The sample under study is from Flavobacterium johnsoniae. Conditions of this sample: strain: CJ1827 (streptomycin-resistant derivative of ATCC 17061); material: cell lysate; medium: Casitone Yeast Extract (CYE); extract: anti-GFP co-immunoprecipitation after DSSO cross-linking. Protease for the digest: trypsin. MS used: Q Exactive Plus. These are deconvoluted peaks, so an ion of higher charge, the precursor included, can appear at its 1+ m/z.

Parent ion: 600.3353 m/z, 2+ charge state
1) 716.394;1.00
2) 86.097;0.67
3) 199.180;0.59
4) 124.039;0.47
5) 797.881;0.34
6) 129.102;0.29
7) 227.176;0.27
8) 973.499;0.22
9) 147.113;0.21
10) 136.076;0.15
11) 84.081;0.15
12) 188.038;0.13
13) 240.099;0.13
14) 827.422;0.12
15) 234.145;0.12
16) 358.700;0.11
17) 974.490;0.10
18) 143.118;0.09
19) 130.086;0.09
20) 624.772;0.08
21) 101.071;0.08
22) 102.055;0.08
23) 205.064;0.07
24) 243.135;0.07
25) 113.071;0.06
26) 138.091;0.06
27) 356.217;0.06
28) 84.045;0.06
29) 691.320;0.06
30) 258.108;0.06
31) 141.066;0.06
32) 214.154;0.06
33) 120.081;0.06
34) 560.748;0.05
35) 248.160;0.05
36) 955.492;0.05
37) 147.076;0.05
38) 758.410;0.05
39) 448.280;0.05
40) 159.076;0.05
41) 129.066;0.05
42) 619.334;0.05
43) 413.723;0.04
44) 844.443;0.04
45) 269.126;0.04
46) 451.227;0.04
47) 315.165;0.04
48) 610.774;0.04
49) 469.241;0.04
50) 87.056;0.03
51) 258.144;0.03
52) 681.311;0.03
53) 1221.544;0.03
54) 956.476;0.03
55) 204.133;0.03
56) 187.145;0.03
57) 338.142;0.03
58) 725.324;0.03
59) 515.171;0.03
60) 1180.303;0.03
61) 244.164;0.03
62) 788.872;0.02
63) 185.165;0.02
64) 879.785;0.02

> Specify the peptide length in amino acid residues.
It contains 11 residues.

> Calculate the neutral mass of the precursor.
1198.656 Da, i.e. (m/z − 1.00728) × 2.

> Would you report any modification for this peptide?
The answer is no.

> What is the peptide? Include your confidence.
LIEQPGNSITK - high, 99%

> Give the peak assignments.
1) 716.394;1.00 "y7"
2) 86.097;0.67 "imm L/I"
3) 199.180;0.59 "a2"
4) 124.039;0.47 "none"
5) 797.881;0.34 "none"
6) 129.102;0.29 "y1-H2O"
7) 227.176;0.27 "b2"
8) 973.499;0.22 "y9"
9) 147.113;0.21 "y1"
10) 136.076;0.15 "none"
11) 84.081;0.15 "imm K-NH3"
12) 188.038;0.13 "none"
13) 240.099;0.13 "int EQ-H2O"
14) 827.422;0.12 "y8-NH3"
15) 234.145;0.12 "none"
16) 358.700;0.11 "y7^2"
17) 974.490;0.10 "none"
18) 143.118;0.09 "none"
19) 130.086;0.09 "y1-NH3"
20) 624.772;0.08 "none"
21) 101.071;0.08 "imm Q"
22) 102.055;0.08 "imm E"
23) 205.064;0.07 "none"
24) 243.135;0.07 "int IE"
25) 113.071;0.06 "none"
26) 138.091;0.06 "none"
27) 356.217;0.06 "b3"
28) 84.045;0.06 "imm E-H2O"
29) 691.320;0.06 "none"
30) 258.108;0.06 "int EQ"
31) 141.066;0.06 "none"
32) 214.154;0.06 "none"
33) 120.081;0.06 "none"
34) 560.748;0.05 "none"
35) 248.160;0.05 "y2"
36) 955.492;0.05 "y9-H2O"
37) 147.076;0.05 "none"
38) 758.410;0.05 "none"
39) 448.280;0.05 "y4"
40) 159.076;0.05 "none"
41) 129.066;0.05 "none"
42) 619.334;0.05 "y6"
43) 413.723;0.04 "y8-H2O^2"
44) 844.443;0.04 "y8"
45) 269.126;0.04 "int PGN"
46) 451.227;0.04 "none"
47) 315.165;0.04 "int NSI"
48) 610.774;0.04 "none"
49) 469.241;0.04 "int PGNSI"
50) 87.056;0.03 "imm N"
51) 258.144;0.03 "none"
52) 681.311;0.03 "none"
53) 1221.544;0.03 "none"
54) 956.476;0.03 "y9-NH3"
55) 204.133;0.03 "none"
56) 187.145;0.03 "none"
57) 338.142;0.03 "none"
58) 725.324;0.03 "none"
59) 515.171;0.03 "none"
60) 1180.303;0.03 "none"
61) 244.164;0.03 "none"
62) 788.872;0.02 "none"
63) 185.165;0.02 "none"
64) 879.785;0.02 "none"

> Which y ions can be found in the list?
y1, y2, y4, y6, y7, y8 and y9.